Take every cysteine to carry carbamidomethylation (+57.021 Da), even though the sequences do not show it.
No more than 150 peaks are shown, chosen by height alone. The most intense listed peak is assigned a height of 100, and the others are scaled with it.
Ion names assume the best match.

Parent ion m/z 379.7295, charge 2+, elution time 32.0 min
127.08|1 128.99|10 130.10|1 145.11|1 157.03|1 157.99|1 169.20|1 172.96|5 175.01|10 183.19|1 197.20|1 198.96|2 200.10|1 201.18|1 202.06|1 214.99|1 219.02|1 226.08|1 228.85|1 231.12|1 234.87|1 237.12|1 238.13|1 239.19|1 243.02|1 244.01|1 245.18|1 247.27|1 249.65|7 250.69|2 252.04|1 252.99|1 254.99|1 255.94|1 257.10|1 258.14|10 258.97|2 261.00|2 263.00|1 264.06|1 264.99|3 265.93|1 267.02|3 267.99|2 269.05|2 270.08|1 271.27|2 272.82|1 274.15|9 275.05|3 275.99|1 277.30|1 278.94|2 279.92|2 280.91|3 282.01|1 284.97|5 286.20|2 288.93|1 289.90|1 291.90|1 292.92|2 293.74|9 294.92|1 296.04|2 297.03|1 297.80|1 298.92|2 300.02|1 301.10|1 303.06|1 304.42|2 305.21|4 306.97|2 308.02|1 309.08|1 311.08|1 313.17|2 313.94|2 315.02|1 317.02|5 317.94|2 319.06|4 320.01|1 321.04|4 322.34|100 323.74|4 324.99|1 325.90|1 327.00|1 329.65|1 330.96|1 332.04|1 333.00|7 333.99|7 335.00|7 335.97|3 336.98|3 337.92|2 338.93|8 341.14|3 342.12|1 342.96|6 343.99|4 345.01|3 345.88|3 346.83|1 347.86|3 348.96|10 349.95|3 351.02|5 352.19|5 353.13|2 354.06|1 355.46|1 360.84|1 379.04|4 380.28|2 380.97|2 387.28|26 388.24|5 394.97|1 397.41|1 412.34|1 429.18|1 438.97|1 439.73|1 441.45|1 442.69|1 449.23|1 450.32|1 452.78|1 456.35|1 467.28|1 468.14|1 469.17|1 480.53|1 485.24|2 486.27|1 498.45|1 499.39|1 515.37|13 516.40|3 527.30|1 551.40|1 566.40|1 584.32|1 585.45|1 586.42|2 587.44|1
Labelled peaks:
- y1 +R, 175.01
- y2 +V, 274.15
- y3 +L, 387.28
- y4 +K, 515.37
- y4 2+, 258.14
- y5 2+ +A, 293.74
- y6 2+ +G, 322.34
- b2 +DG, 172.96
- b5 +AKL, 485.24
- y3 isotope, 388.24
- b5 isotope, 486.27
- y4 isotope, 516.40
Putative peptide: DGAKLVR (very high)
PTMs: none; Formula: C32H59N11O10; Calculated mass: 757.4446 Da; Precursor mass error: -0.3 ppm; Explained intensity: 42%; Backbone bonds with an ion: 6 of 6; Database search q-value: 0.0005; Measured neutral mass: 757.444 Da

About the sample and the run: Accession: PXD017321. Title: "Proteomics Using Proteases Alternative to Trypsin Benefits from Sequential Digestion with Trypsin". Organism of origin: Schizosaccharomyces pombe OY26. Conditions of this sample: strain: oy26; material: whole cell lysate; extract: in-gel digest with AspN. The proteins had been digested by Asp-N. Instrument: LTQ Orbitrap Elite, CID. Fragment masses are of low resolution, good to about 0.5 m/z.